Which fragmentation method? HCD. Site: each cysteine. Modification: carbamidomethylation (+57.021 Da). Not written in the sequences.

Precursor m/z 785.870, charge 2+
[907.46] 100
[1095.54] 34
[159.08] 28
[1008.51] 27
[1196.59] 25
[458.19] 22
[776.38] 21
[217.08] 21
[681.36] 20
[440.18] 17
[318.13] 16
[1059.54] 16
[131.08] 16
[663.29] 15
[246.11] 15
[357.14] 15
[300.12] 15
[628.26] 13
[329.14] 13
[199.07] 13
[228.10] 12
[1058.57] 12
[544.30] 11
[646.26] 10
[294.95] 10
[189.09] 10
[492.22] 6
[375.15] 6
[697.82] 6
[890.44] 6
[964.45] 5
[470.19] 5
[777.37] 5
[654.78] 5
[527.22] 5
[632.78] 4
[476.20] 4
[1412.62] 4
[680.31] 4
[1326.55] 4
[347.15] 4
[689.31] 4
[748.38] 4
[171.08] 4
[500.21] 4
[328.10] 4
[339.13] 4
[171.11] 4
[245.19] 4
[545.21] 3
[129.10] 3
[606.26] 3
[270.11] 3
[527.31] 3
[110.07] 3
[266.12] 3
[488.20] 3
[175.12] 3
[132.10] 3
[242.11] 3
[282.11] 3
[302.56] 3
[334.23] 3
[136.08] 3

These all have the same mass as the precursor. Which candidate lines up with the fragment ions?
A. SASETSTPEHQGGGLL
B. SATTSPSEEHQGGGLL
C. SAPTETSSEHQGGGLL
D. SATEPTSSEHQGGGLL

Choice A, SASETSTPEHQGGGLL. Matched b and y fragment ions: 13 for A, 6 for B, 6 for C and 6 for D.

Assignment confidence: confident, 99%
Ion assignments: y9 (907.46); y11 (1095.54); b2 (159.08); y10 (1008.51); y12 (1196.59); b5-H2O (458.19); int SE (217.08); y7 (681.36); int SET (318.13); a2 (131.08); b3 (246.11); b4-H2O (357.14); int SET-H2O (300.12); int SE-H2O (199.07); b3-H2O (228.10); y6 (544.30); b7-H2O (646.26); int TS (189.09); int PEHQ (492.22); b4 (375.15); y9-NH3 (890.44); b14-H2O 2+ (654.78); b5 (476.20); b14 (1326.55); a4 (347.15); int TS-H2O (171.08); int GL (171.11); y2 (245.19); int PEHQGG (606.26); Imm-H (110.07); y1 (132.10)